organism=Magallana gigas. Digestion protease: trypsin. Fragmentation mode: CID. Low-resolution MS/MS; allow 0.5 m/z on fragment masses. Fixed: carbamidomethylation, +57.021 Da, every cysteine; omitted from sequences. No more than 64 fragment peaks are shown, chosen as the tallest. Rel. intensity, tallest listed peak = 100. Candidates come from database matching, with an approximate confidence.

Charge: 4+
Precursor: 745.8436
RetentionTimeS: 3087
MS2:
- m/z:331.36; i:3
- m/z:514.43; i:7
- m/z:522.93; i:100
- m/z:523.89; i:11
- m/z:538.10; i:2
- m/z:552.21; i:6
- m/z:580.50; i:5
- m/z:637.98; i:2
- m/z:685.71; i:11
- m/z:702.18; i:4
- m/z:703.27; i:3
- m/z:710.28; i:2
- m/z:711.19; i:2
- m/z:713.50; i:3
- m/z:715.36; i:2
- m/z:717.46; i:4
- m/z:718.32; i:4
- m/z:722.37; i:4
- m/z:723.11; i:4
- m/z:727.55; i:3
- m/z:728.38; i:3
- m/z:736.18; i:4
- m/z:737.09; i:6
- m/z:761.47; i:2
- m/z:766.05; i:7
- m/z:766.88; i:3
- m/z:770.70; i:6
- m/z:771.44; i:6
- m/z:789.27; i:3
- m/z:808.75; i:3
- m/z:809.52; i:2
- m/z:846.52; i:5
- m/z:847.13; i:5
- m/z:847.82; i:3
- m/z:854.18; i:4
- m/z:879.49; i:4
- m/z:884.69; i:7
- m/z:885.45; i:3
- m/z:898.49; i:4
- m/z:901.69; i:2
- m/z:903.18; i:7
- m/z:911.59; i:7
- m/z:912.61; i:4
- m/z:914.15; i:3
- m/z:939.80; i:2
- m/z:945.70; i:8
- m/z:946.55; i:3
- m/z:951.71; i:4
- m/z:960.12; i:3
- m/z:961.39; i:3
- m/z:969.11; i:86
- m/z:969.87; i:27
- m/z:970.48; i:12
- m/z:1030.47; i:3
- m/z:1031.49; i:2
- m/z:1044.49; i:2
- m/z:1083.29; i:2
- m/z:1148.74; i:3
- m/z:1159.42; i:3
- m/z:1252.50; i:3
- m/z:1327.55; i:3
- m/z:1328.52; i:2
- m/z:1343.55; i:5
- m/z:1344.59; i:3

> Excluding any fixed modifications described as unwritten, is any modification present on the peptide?
Yes, this peptide has acetylation on the N-terminus.

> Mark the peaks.
y9 1044.49
y9++ 522.93
y20++ 1148.74
b12 1327.55
b16++ 911.59
b17++ +D 969.11
b12 isotope 1328.52

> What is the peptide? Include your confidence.
* [+42.0106]-AEAENKPTAEEDLHEDDPNYRAPAQK	0.99

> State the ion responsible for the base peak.
The peak at m/z 522.93 is assigned to y9++, which represents the last 9 residues (PNYRAPAQK), charge 2+.